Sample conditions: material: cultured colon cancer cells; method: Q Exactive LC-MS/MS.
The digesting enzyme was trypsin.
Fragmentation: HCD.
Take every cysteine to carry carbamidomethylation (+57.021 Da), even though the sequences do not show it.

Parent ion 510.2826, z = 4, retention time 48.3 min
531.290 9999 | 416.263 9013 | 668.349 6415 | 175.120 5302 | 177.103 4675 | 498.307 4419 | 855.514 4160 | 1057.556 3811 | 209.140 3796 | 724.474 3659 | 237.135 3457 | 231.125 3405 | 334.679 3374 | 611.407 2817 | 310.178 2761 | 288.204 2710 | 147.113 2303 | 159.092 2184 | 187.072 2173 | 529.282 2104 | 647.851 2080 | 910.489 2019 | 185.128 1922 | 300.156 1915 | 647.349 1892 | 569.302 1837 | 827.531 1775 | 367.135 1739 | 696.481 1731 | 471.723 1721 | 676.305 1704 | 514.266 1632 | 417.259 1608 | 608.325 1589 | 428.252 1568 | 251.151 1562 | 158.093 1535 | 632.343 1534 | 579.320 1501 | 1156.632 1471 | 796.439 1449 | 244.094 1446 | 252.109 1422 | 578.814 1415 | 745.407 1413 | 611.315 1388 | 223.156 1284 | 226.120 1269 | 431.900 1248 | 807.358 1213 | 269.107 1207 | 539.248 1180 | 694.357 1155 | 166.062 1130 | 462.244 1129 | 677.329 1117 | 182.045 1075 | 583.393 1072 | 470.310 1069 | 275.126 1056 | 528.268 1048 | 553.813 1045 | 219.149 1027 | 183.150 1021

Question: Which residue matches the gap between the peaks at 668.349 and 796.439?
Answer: Measured gap 128.090 versus residue mass 128.095: a match to lysine (K).

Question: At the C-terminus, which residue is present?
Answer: Arginine [R].

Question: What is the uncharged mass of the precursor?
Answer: In daltons, 2037.101, from (m/z − 1.00728) × 4.

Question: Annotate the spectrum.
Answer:
175.120,y1+ +R
288.204,y2+ +L
416.263,y4+ +GA
531.290,y5+ +D
668.349,y6+ +H
334.679,y6++
796.439,y7+ +K
910.489,y8+ +N
1057.556,y9+ +F
529.282,y9++
1156.632,y10+ +V
578.814,y10++
647.349,y11++ +H
431.900,y11+++
632.343,b6+
158.093,y1-NH3+
514.266,y5-NH3+
745.407,b13-H2O++
177.103,a2+
185.128,int. AL
187.072,int. GE
209.140,int. HV-CO
223.156,int. IH-CO
237.135,int. HV
244.094,int. DGA
251.151,int. IH
300.156,int. GEL
428.252,int. KGEL
579.320,y10++ 13C
647.851,y11++ 13C

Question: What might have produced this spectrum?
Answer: GFKGELIHVFNKHDGALR 0.99